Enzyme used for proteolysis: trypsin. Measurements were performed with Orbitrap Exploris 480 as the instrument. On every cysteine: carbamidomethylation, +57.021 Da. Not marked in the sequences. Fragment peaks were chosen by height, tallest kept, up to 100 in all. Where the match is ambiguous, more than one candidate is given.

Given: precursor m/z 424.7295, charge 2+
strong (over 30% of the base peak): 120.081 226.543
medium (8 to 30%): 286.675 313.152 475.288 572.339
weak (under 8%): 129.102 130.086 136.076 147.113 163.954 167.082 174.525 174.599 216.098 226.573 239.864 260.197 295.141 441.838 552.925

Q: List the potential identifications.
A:
1. [+42.0106]-SFPSQIK: 0.99

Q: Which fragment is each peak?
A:
F immonium	120.081
y1-H2O	129.102
y1-NH3	130.086
y1	147.113
int. SQ	216.098
y2	260.197
y5++	286.675
int. PSQ-H2O	295.141
int. PSQ	313.152
y4	475.288
y5	572.339

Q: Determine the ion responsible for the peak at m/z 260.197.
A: m/z 260.197 is due to y2, that is, the last 2 residues (IK), charge 1+.

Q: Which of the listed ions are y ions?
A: y1, y2, y4 and y5.

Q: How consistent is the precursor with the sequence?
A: Calculated m/z: 424.7293; error: +0.6 ppm.